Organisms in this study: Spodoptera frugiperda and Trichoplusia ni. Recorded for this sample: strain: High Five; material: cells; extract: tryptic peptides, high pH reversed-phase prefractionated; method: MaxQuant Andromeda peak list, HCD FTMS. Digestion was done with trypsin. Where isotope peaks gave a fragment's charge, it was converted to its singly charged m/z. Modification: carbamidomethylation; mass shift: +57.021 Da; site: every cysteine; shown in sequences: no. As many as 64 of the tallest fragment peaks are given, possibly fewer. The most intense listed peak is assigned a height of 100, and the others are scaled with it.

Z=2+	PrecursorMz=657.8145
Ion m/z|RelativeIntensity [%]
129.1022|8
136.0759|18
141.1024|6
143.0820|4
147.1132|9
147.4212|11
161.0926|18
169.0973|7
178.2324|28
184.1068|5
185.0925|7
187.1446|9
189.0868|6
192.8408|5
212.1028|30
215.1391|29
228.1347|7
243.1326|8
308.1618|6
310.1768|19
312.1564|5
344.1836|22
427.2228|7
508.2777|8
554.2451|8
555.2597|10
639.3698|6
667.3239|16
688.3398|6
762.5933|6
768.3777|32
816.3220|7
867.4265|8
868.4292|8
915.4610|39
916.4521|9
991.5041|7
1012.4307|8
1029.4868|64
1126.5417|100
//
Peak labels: {"y1": 147.1132, "y2": 310.1768, "y4": 554.2451, "y5": 667.3239, "y6": 768.3777, "y8": 1029.4868, "y9": 1126.5417, "b2": 189.0868, "y1-H2O": 129.1022, "y9-NH3^2": 555.2597, "a2": 161.0926, "internal PN-CO": 184.1068, "internal SP": 185.0925, "internal TL-CO": 187.1446, "internal PN": 212.1028, "internal TL": 215.1391, "Y immonium": 136.0759}
Possible sequences: {"TSPNFTLDEYK": "very high, 99%"}
Modifications: none; Intensity explained: 63%; Cleavages seen: 7 of 10; Neutral mass: 1313.614 Da; Residues whose order the peaks leave open: T1-S2, N4-F5, D8-E9